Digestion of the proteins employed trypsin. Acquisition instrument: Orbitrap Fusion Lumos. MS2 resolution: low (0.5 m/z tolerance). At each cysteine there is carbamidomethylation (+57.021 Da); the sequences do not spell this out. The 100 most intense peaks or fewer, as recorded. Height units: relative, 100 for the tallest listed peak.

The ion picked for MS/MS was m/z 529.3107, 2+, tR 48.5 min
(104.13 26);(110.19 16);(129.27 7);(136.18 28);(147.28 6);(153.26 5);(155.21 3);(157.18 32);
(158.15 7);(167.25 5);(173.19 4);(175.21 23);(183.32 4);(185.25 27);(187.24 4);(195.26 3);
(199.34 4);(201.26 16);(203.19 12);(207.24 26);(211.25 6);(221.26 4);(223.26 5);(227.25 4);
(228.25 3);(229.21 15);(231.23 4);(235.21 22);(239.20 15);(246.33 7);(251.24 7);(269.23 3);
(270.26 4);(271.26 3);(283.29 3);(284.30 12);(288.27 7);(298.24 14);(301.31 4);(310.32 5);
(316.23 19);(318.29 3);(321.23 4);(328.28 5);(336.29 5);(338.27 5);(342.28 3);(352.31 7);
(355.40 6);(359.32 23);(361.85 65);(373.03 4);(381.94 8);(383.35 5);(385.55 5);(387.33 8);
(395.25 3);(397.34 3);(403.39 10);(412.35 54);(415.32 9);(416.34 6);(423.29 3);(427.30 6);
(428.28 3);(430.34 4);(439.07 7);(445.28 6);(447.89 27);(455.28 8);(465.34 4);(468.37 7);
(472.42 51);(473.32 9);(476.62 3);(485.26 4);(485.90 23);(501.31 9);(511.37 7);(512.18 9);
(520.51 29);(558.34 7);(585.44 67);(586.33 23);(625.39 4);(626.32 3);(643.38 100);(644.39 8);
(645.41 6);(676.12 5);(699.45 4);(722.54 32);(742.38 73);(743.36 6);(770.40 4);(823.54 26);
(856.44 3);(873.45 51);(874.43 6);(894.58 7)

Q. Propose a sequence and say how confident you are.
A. YATHLIALR, 0.99

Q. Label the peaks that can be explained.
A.
| m/z | ion |
|---|---|
| 175.21 | y1 |
| 288.27 | y2 |
| 359.32 | y3 |
| 472.42 | y4 |
| 585.44 | y5 |
| 722.54 | y6 |
| 361.85 | y6^2 |
| 823.54 | y7 |
| 412.35 | y7^2 |
| 894.58 | y8 |
| 447.89 | y8^2 |
| 235.21 | b2 |
| 336.29 | b3 |
| 473.32 | b4 |
| 699.45 | b6 |
| 770.40 | b7 |
| 157.18 | y1-18 |
| 270.26 | y2-18 |
| 342.28 | y3-17 |
| 318.29 | b3-18 |
| 207.24 | a2 |
| 520.51 | precursor-18^2 |
| 110.19 | imm. H |

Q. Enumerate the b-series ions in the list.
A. b2, b3, b4, b6 and b7.

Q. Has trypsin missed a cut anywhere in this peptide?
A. No site was missed.

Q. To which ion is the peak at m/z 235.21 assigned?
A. m/z 235.21 is assigned as b2, that is, the first 2 residues (YA), charge 1+.

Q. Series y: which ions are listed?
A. y1, y2, y3, y4, y5, y6, y7 and y8.